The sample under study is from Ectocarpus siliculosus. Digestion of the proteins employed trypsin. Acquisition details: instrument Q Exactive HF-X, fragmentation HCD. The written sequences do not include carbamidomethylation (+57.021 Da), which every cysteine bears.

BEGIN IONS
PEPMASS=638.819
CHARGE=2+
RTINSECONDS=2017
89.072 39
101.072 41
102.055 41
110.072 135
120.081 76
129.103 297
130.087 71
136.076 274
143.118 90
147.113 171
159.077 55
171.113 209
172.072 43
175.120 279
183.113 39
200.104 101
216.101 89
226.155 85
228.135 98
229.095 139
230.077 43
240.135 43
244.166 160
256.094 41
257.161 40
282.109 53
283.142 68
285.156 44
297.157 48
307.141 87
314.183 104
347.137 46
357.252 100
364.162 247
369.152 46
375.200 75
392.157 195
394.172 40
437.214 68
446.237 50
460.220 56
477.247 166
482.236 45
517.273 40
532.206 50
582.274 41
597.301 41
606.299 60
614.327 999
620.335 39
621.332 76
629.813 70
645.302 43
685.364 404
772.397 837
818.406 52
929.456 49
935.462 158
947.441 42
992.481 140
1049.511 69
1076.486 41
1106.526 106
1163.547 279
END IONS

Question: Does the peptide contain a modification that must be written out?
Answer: No, none to report.

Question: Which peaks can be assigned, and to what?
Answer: y6+ at 614.327, y8+ at 772.397, y7+ at 685.364, y1+ at 175.120, y13+ at 1163.547, immonium Y at 136.076, b2+ at 171.113, y9+ at 935.462, y10+ at 992.481, int. GGGG at 229.095, y12+ at 1106.526, b3+ at 228.135, a2+ at 143.118, y3+ at 375.200, precursor-H2O++ at 629.813, y11+ at 1049.511, int. SA at 159.077, y4+ at 446.237, b4+ at 285.156, int. APA at 240.135, int. GGG at 172.072, b8-H2O+ at 645.302, y6-NH3+ at 597.301, y13++ at 582.274, immonium E at 102.055, a4+ at 257.161, y5+ at 517.273

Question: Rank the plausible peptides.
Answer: IGGGGYSAPAAAER
Estimated confidence: high, 99%

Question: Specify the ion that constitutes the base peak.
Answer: The peak at m/z 614.327 is assigned to y6+, which represents the last 6 residues (PAAAER), charge 1+.

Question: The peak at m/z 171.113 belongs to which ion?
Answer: m/z 171.113 = b2+; the first 2 residues (IG), charge 1+.

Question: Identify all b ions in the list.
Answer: b2, b3 and b4.